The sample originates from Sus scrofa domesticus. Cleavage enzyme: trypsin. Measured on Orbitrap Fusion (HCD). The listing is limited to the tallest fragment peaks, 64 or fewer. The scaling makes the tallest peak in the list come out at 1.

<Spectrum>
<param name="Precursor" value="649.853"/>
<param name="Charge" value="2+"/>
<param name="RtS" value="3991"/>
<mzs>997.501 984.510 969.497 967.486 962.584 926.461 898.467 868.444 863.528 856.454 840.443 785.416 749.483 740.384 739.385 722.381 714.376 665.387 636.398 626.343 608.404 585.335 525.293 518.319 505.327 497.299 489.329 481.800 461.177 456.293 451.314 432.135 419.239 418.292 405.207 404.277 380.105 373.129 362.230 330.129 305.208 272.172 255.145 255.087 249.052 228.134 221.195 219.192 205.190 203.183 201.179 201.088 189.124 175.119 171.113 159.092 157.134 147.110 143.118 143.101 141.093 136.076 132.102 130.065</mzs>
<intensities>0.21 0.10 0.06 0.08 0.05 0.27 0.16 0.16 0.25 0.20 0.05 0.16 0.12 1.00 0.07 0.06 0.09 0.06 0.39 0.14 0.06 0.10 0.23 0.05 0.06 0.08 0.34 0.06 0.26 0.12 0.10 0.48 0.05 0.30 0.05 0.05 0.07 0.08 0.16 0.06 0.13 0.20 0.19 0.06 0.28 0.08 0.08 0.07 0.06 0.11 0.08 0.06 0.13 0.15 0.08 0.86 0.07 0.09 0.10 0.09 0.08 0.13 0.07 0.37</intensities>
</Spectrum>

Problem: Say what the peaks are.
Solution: {"132.10": "y1", "136.08": "Imm-Y", "159.09": "Imm-W", "171.11": "y2-H2O", "189.12": "y2", "362.23": "b1", "497.30": "a2", "525.29": "b2", "626.34": "b3", "722.38": "b4-H2O", "740.38": "b4", "898.47": "a5", "926.46": "b5", "997.50": "b6"}

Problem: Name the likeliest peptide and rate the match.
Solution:
1. (itraq8)-GYTNWAIGL (99%)

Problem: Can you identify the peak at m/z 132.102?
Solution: The peak at m/z 132.102 comes from y1, that is, the last residue (L), charge 1+.

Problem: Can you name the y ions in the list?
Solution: y1 and y2.

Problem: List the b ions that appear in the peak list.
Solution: b1, b2, b3, b4, b5 and b6.

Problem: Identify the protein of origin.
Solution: L-lactate dehydrogenase B chain (LDHB, P00336), residues 247 to 255 (shared; other genes: 4).